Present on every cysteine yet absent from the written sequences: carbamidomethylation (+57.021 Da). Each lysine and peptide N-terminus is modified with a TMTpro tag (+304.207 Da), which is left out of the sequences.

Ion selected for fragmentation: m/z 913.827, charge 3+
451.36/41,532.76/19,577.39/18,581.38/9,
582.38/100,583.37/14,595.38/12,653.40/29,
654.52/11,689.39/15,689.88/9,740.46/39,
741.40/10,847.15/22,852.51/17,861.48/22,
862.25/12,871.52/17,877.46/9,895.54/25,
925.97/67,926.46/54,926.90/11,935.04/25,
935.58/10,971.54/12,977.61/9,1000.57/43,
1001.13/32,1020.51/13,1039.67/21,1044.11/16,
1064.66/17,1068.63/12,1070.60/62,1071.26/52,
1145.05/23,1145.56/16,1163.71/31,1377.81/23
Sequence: ALFTDLVVDVQDTFMSAMK
Assignment confidence: high
Mods: only the fixed ones | Formula: C111[13C]14H201N23[15N]4O36S2 | Calculated mass: 2738.4520 Da | Specificity: one end was not made by the enzyme
Peak identities: 451.36 [y1]; 582.38 [y2]; 583.37 [y2 isotope]; 653.40 [y3]; 654.52 [y3 isotope]; 689.39 [b10 2+]; 740.46 [y4]; 741.40 [y4 isotope]; 852.51 [b5]; 861.48 [b13 2+]; 871.52 [y5]; 925.97 [b14-H2O 2+]; 935.04 [b14 2+]; 1000.57 [b15 2+]; 1064.66 [b7]; 1070.60 [b17-H2O 2+]; 1145.05 [b18 2+]; 1163.71 [b8]; 1377.81 [b10]

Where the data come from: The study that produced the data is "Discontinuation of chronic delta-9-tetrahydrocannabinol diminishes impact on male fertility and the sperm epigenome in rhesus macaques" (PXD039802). Species sampled: Macaca mulatta. Sample conditions: run type: fraction series; material: seminal fluid; mixed conditions: pre-THC, moderate THC, heavy THC and post-discontinuation samples plus pooled reference. Digestion protease: trypsin. MS used: Orbitrap Fusion. MS2 resolution: low (0.5 m/z tolerance).